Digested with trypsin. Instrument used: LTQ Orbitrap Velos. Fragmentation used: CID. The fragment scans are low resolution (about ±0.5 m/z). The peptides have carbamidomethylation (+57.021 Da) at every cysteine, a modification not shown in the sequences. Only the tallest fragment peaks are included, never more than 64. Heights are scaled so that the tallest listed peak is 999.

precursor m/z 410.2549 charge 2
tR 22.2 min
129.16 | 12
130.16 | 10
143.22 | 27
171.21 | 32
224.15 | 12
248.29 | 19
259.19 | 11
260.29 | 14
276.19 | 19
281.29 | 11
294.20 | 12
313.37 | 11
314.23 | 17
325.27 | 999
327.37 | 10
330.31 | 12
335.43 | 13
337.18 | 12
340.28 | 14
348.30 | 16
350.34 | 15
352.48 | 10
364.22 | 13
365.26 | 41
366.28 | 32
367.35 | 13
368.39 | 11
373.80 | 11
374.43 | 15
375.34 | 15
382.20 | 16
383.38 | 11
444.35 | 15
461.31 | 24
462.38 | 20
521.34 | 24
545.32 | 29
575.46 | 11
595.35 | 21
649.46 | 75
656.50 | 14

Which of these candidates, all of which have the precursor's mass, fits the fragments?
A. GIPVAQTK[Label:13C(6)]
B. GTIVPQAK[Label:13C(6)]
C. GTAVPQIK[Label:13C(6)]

Candidate A, GIPVAQTK[Label:13C(6)]. The b and y ion matches total 6 for A, 3 for B and 1 for C.

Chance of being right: 95%
Peak assignments:
143.22: a2
171.21: b2
325.27: y6 2+
365.26: y3-NH3